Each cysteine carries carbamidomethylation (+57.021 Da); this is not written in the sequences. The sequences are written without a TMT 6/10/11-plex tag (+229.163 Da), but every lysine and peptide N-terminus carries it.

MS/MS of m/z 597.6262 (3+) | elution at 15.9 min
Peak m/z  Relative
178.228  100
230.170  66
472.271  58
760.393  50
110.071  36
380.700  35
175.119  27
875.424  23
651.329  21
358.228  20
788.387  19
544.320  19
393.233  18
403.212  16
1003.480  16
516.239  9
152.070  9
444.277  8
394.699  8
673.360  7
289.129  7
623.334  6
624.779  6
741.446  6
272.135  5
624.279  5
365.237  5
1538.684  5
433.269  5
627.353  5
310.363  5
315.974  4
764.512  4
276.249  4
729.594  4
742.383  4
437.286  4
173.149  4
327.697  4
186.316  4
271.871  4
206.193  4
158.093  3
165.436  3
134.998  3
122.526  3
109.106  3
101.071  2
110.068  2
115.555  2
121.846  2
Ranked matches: none found
Precursor neutral mass: 1789.857 Da

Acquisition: This one is from Rattus norvegicus. The proteins had been digested by trypsin. MS2 spectra: HCD, acquired on Q Exactive.